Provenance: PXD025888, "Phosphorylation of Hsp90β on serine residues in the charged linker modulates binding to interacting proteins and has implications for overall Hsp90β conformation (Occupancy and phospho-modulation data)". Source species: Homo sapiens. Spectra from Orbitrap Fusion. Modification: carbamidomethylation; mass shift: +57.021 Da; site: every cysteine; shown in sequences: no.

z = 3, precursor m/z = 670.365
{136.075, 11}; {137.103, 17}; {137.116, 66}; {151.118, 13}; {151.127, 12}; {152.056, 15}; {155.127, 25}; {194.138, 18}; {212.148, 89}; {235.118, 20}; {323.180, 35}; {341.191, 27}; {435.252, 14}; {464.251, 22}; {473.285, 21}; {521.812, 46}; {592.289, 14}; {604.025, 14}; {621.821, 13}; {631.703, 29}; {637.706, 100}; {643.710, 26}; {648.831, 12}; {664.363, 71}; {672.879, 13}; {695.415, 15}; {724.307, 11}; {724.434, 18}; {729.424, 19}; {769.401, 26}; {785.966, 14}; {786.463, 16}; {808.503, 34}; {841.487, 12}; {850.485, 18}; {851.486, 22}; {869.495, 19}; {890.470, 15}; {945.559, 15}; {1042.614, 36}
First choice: EVR[Label:13C(6)15N(4)]S[Phospho]PTK[Label:13C(6)15N(2)]APHLQLIEGK[Label:13C(6)15N(2)]
Confidence: 98%
Chemical formula: C66[13C]18H144N17[15N]8O28P
Theoretical neutral mass: 2008.0717 Da
Intensity explained: 81%
Protein match: Band 4.1-like protein 2 (EPB41L2, O43491)
Location: 595-611
Species: Homo sapiens
Precursor neutral mass: 2008.073 Da
Interpreted peaks: 155.127 y1, 212.148 y2, 341.191 y3, 695.415 y6, 808.503 y7, 945.559 y8, 473.285 y8 2+, 1042.614 y9, 521.812 y9 2+, 724.434 y13 2+, 137.116 y1-H2O, 194.138 y2-H2O, 323.180 y3-H2O, 464.251 b4-H3PO4, 869.495 b8-H3PO4, 435.252 b8-H3PO4 2+, 592.289 b10-H2O 2+, 648.831 b11-H2O 2+, 672.879 b12-H3PO4 2+, 729.424 b13-H3PO4 2+, 769.401 b13-H2O 2+, 785.966 b14-H3PO4 2+, 850.485 b15-H3PO4 2+, 890.470 b15-H2O 2+, 637.706 prec-H3PO4 3+, 664.363 prec-H2O 3+, 235.118 PH internal, 786.463 b14-H3PO4 2+ isotope